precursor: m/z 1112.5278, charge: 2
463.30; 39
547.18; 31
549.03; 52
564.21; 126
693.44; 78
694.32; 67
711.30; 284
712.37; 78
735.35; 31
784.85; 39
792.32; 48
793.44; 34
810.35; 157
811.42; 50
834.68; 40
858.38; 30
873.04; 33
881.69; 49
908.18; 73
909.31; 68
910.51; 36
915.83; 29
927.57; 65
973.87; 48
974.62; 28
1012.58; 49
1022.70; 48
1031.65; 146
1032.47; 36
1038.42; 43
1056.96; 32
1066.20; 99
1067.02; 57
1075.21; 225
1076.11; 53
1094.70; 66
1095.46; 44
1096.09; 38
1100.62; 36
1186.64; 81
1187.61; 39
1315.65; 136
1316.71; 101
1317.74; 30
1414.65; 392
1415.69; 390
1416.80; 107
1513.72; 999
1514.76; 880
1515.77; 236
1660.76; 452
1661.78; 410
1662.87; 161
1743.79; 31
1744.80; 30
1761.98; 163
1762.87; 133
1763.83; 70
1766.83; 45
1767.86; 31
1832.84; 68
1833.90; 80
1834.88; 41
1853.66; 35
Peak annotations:
463.30: y5
564.21: y6
711.30: y7
810.35: y8
1038.42: y10
1766.83: y16
927.57: y17²⁺
1012.58: y19²⁺
1186.64: b11
1315.65: b12
1414.65: b13
1513.72: b14
1660.76: b15
1761.98: b16
1832.84: b17
1031.65: b19²⁺
1075.21: b20²⁺
547.18: y6-NH3
792.32: y8-H2O
1743.79: b16-H2O
1066.20: b20-H2O²⁺
712.37: y7 M+1
1187.61: b11 M+1
1316.71: b12 M+1
1415.69: b13 M+1
1514.76: b14 M+1
1661.78: b15 M+1
1744.80: b16-H2O M+1
1762.87: b16 M+1
1767.86: y16 M+1
1833.90: b17 M+1
Assignment: SLGISPFHEFAEVVFTANDSG - 0.99
PTMs: none | Elemental formula: C101H146N24O33 | Monoisotopic mass: 2223.0484 Da | Matched intensity: 76% | Protein: Transthyretin (TTR, O46375) | Residues: 101-121 | Species: Bos taurus | Observed mass: 2223.041 Da | Termini: one end was not made by the enzyme | Residues the ladder does not order: S1-L2, G3-I4, P6-A11, N18-D19

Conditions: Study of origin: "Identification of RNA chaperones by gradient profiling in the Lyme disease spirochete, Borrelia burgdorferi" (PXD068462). The sample derives from Borreliella burgdorferi. Gradient profiling of Borrelia burgdorferi lysate on a glycerol gradient to find RNA-binding proteins that co-sediment with small RNAs and nascent mRNAs. Proteins in each gradient fraction of one lysate were identified by label-free LC-MS/MS; candidate proteins were then tested for RNA chaperone activity in vitro. Recorded for this sample: run type: fraction series; strain: B31-5A4; material: cell lysate; medium: BSK-II medium; extract: glycerol gradient 10-40% fraction; fraction: fraction 2. Digestion protease: trypsin. MS instrument: LTQ Orbitrap Velos | fragmentation: CID. Low-resolution MS/MS; allow 0.5 m/z on fragment masses.